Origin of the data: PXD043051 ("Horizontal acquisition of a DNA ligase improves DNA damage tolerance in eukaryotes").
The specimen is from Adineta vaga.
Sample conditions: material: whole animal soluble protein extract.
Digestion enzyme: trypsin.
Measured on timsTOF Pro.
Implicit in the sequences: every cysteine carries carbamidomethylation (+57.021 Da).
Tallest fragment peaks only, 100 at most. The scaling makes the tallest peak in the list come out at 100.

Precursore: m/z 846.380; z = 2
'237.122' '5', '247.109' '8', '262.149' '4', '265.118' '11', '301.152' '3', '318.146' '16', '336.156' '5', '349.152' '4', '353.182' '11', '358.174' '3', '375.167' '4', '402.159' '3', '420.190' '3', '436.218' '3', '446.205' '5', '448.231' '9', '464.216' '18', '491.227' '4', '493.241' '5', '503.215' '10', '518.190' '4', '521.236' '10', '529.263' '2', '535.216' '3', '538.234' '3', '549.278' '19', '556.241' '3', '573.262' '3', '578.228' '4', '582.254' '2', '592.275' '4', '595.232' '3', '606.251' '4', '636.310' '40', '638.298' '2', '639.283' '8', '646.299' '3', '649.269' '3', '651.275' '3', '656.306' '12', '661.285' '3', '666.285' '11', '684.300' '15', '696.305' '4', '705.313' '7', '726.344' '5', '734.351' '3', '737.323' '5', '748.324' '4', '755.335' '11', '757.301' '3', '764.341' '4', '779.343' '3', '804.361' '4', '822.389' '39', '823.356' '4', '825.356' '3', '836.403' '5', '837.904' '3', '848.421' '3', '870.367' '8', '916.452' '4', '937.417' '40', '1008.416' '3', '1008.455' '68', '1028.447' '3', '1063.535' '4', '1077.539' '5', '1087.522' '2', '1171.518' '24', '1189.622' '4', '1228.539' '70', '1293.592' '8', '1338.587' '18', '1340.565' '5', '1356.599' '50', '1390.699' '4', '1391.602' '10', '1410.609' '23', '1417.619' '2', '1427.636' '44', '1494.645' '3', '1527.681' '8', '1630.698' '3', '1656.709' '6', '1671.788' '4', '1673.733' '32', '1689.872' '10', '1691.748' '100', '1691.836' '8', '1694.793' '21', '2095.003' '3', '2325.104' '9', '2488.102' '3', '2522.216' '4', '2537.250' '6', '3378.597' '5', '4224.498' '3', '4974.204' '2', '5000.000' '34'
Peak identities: 262.149: y2, 448.231: y3, 549.278: y4, 636.310: y5, 822.389: y6, 937.417: y7, 1008.455: y8, 1171.518: y9, 1228.539: y10, 1356.599: y11, 1427.636: y12, 265.118: b2, 336.156: b3, 464.216: b4, 521.236: b5, 684.300: b6, 755.335: b7, 870.367: b8, 1338.587: y11-H2O, 1410.609: y12-NH3, 705.313: y12-H2O++, 247.109: b2-H2O, 318.146: b3-H2O, 446.205: b4-H2O, 666.285: b6-H2O, 737.323: b7-H2O, 237.122: a2, 436.218: a4, 493.241: a5, 656.306: a6, 1691.748: precursor, 301.152: internal TAQ, 349.152: internal QGY, 358.174: internal TAQG, 375.167: internal WST, 420.190: internal AQGY
Suggested sequence: YTAQGYADWSTWSR (high, 99%)
Mods: none | Elemental formula: C77H102N20O24 | Monoisotopic mass: 1690.7376 Da | Bond coverage: 11 of 13 | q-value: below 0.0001